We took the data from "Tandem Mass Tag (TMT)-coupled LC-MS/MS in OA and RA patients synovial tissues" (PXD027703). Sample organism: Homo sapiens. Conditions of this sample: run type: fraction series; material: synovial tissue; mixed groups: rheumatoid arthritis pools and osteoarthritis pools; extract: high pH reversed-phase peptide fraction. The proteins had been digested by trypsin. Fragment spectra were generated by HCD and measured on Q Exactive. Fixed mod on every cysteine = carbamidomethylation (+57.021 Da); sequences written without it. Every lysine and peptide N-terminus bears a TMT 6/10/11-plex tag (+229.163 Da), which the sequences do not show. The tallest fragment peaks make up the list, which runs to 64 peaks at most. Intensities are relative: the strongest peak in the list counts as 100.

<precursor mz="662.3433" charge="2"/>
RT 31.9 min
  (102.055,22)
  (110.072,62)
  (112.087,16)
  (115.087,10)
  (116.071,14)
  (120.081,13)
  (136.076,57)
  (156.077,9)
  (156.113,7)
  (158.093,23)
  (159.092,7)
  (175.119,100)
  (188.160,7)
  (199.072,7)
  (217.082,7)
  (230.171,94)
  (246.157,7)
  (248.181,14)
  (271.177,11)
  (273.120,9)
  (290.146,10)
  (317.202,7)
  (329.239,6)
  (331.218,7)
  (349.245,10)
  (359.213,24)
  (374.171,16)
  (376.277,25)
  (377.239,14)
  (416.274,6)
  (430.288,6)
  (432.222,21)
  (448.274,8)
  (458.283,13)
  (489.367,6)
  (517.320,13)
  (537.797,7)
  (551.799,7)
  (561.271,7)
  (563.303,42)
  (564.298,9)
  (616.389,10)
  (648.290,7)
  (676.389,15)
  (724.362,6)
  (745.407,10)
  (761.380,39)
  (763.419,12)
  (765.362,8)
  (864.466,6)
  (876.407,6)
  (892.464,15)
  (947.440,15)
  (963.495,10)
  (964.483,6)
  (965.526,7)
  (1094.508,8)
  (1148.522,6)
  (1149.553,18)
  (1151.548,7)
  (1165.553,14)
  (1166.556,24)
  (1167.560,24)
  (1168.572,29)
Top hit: FADLSEAAN(deam)R (prob. 99%)
Calculated mass: 1322.6669 Da; Share of listed intensity explained: 51%; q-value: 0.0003; From protein: Vimentin (VIM, P08670); Taxon: Homo sapiens; Precursor neutral mass: 1322.672 Da
Ions assigned:
m/z 102.055: Imm-E
m/z 112.087: Imm-R-NH3
m/z 120.081: Imm-F
m/z 158.093: y1-NH3
m/z 175.119: y1
m/z 230.171: cleaved tag
m/z 273.120: y2-NH3
m/z 290.146: y2
m/z 349.245: a1
m/z 377.239: b1
m/z 432.222: y4
m/z 448.274: b2
m/z 561.271: y5
m/z 563.303: b3
m/z 648.290: y6
m/z 676.389: b4
m/z 745.407: b5-H2O
m/z 761.380: y7
m/z 763.419: b5
m/z 864.466: a6
m/z 876.407: y8
m/z 892.464: b6
m/z 947.440: y9
m/z 963.495: b7
m/z 1149.553: b9